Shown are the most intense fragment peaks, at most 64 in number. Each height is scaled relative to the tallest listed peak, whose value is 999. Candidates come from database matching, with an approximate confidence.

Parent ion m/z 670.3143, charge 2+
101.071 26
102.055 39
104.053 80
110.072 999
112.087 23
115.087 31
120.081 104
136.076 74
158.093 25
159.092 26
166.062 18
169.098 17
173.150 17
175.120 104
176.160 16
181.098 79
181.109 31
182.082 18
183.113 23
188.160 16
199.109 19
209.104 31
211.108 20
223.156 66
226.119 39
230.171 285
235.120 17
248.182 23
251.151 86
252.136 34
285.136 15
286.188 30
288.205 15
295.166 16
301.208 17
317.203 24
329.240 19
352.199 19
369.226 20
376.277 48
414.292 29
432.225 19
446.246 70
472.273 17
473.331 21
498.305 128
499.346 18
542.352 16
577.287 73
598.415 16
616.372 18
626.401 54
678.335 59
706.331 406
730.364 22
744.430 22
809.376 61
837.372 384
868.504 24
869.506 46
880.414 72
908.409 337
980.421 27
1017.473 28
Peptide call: [+229.1629]-SEMEMAHLY, probability 99%
PTMs: a TMT 6/10/11-plex tag on the N-terminus | Molecular formula: C55[13C]4H91N12[15N]O18S2 | Calculated monoisotopic mass: 1338.6151 Da | Precursor mass error: -0.8 ppm | Cleavages seen: 8 of 8 | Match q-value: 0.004 | Source protein: Mitochondrial import receptor subunit TOM70 (TOMM70, O94826) | Neutral mass: 1338.614 Da | Peptide ends: one end was not made by the enzyme
Annotation:
y1 +Y	182.082
y2 +L	295.166
y3 +H	432.225
y4++ +A	252.136
b1 +[+229.1629]-S	317.203
b2 +E	446.246
b3 +M	577.287
b4 +E	706.331
b5 +M	837.372
b6 +A	908.409
a4	678.335
a5	809.376
a6	880.414
int. AH-CO	181.109
int. AH	209.104
int. HL-CO	223.156
int. HL	251.151
imm. E	102.055
imm. M	104.053
imm. H	110.072
imm. Y	136.076
cleaved tag	230.171

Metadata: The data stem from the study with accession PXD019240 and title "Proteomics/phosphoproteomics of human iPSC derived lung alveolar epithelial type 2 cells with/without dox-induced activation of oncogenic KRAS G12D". Biological source: Homo sapiens. Recorded for this sample: strain: iPSC line with NKX2-1 GFP and SFTPC tdTomato reporters; material: iPSC-derived alveolar epithelial type 2 cells; genotype: doxycycline-inducible KRAS G12D in AAVS1; extract: whole proteome; tmt mix: doxycycline vs vehicle. Enzyme used for proteolysis: trypsin. Instrument used: Q Exactive HF-X. Fragments with a clear isotope pattern were recalculated as singly charged ions.